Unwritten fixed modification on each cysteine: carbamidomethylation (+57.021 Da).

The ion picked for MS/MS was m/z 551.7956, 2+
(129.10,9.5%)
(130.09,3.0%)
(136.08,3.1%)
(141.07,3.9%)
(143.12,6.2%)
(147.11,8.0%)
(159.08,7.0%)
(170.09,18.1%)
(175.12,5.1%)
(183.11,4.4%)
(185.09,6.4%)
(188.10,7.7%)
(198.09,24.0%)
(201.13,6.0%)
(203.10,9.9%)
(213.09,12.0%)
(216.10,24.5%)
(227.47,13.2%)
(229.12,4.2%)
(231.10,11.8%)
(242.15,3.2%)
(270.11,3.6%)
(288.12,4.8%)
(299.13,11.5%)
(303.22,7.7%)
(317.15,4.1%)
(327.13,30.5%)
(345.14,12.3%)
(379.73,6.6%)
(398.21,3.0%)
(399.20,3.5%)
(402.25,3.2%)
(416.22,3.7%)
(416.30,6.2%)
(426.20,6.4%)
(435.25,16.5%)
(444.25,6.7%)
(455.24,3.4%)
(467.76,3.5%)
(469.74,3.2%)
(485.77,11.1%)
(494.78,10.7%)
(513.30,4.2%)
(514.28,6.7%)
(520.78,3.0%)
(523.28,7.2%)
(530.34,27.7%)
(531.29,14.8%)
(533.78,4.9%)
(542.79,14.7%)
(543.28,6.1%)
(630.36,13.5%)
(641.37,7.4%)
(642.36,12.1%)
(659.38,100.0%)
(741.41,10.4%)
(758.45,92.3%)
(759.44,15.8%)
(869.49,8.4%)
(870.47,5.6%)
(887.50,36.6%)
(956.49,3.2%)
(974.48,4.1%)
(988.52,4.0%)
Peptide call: GGTEVENLRK 0.99
Backbone bonds with an ion: 9 of 9
Precursor neutral mass: 1101.577 Da
Order not shown by the fragments: none
Explained peaks: {"y_1-H2O": 129.10, "y_1-NH3": 130.09, "GT-H2O internal": 141.07, "y_1": 147.11, "GT internal": 159.08, "a_3": 188.10, "b_3-H2O": 198.09, "EV-CO internal": 201.13, "TE-CO internal": 203.10, "TE-H2O internal": 213.09, "b_3": 216.10, "EV internal": 229.12, "TE internal": 231.10, "GTE-H2O internal": 270.11, "GTE internal": 288.12, "y_2": 303.22, "a_4": 317.15, "b_4-H2O": 327.13, "b_4": 345.14, "y_6^2+": 379.73, "y_3": 416.30, "b_5-H2O": 426.20, "y_7-H2O^2+": 435.25, "y_7^2+": 444.25, "b_9-H2O^2+": 469.74, "y_8-H2O^2+": 485.77, "y_8^2+": 494.78, "y_9-H2O^2+": 514.28, "y_9^2+": 523.28, "y_4": 530.34, "prec-H2O^2+": 542.79, "prec-NH3^2+": 543.28, "y_5-H2O": 641.37, "y_5-NH3": 642.36, "y_5": 659.38, "y_6": 758.45, "y_7-H2O": 869.49, "y_7-NH3": 870.47, "y_7": 887.50, "b_9": 956.49}

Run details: Protein digestion was performed with trypsin. MS instrument: Q Exactive HF | fragmentation: HCD.